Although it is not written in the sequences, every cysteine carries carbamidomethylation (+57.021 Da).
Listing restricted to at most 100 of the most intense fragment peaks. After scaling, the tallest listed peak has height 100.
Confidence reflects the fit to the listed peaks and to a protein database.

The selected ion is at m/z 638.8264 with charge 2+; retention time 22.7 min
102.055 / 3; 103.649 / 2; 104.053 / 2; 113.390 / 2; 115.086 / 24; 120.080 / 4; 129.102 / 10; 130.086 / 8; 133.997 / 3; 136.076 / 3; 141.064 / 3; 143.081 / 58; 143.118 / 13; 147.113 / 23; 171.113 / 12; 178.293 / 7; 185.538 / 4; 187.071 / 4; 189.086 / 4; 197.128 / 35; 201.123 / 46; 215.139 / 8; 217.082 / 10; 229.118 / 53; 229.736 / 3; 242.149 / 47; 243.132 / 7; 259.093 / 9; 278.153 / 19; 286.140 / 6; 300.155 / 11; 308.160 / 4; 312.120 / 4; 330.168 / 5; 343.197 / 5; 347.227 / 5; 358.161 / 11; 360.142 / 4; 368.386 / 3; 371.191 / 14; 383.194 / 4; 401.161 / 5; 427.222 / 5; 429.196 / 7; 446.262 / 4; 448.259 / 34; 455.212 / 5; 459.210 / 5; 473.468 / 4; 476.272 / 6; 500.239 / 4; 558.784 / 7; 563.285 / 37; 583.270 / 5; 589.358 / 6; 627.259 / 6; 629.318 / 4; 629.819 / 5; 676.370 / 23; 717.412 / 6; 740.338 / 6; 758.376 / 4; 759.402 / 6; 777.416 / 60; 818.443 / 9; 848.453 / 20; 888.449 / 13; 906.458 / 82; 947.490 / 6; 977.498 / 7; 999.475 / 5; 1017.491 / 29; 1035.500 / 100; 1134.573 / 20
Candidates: {"AAVEETIDGLMK": "confident"}
PTMs: none; Intensity explained: 83%; Bonds covered: 9 of 11; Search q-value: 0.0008; Order not shown by the fragments: G9-L10
Peak identities: [(102.055, "E immonium"), (104.053, "M immonium"), (115.086, "a2+"), (129.102, "y1-H2O+"), (130.086, "y1-NH3+"), (143.081, "b2+"), (143.118, "internal AV-CO"), (147.113, "y1+"), (171.113, "internal AV"), (197.128, "internal TI-H2O"), (201.123, "internal VE-CO"), (215.139, "internal TI"), (229.118, "internal VE"), (242.149, "b3+"), (259.093, "internal EE"), (278.153, "y2+"), (286.140, "internal IDG"), (300.155, "internal AVE"), (330.168, "internal TID"), (343.197, "a4+"), (358.161, "internal VEE"), (360.142, "internal EET"), (371.191, "b4+"), (429.196, "internal AVEE"), (448.259, "y4+"), (459.210, "internal VEET"), (500.239, "b5+"), (558.784, "y10-H2O++"), (563.285, "y5+"), (583.270, "b6-H2O+"), (629.819, "parent-H2O++"), (676.370, "y6+"), (759.402, "y7-H2O+"), (777.416, "y7+"), (888.449, "y8-H2O+"), (906.458, "y8+"), (1017.491, "y9-H2O+"), (1035.500, "y9+"), (1134.573, "y10+")]

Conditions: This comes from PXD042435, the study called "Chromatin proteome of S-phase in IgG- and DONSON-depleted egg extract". The sample analysed here came from Xenopus laevis. enzyme=trypsin. What were the spectra measured on? Orbitrap Fusion Lumos.